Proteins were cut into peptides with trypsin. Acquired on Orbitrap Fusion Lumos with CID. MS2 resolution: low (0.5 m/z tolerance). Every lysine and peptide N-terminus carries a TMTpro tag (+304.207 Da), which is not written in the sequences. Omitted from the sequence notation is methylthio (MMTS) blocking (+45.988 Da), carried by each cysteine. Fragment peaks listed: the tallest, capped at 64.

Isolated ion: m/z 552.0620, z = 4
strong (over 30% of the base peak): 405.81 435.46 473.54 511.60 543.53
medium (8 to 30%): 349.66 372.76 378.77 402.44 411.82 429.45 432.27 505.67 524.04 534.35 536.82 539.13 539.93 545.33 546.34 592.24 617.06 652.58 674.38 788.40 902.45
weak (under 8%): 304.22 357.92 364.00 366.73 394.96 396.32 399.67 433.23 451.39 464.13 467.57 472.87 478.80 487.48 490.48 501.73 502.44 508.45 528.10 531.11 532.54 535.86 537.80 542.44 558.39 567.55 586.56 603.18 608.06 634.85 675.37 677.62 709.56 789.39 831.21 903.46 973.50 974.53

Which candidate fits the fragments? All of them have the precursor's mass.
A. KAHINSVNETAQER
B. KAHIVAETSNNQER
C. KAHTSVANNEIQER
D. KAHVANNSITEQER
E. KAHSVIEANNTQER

The answer is C. In terms of matched b and y ions, the counts are 10 for A, 8 for B, 27 for C, 10 for D and 9 for E.

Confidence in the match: 99%
Peaks accounted for: y2+ at 304.22; y3+ at 432.27; y3+ 13C at 433.23; b7+++ at 435.46; b3++ or b8+++ at 473.54; b9+++ at 511.60; b4++ at 524.04; y9++ at 536.82; y4+ at 545.33; b11+++ at 592.24; b6++ at 617.06; b7++ at 652.58; y5+ at 674.38; y5+ 13C at 675.37; y6+ at 788.40; y6+ 13C at 789.39; y7+ at 902.45; y7+ 13C at 903.46; y8+ at 973.50; y8+ 13C at 974.53